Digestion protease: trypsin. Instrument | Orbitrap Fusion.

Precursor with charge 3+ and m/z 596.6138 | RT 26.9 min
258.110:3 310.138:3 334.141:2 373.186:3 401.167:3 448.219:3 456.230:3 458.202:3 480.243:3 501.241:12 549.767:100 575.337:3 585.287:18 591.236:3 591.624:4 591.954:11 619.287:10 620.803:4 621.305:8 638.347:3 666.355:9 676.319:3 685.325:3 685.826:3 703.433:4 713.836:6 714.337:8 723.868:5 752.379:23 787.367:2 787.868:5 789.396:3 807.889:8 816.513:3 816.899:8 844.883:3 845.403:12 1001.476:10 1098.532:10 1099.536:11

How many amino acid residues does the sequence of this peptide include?
Residues: 17.

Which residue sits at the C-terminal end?
R, that is, arginine.

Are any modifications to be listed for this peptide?
No modifications to list.

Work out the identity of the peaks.
y4 at 456.230, y5 +Y at 619.287, y7 +GI at 789.396, y9 +PD at 1001.476, y9 2+ at 501.241, y10 +P at 1098.532, y10 2+ at 549.767, y11 2+ +A at 585.287, y12 2+ +A at 620.803, y13 2+ +E at 685.325, y14 2+ +G at 713.836, y16 2+ +DF at 844.883, y13-H2O 2+ at 676.319, internal PPD at 310.138, internal PPDGI at 480.243, y13 2+ M+1 at 685.826, y14 2+ M+1 at 714.337, y10 M+1 at 1099.536

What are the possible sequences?
VDFGEAAPPDGIYHSGR [firm]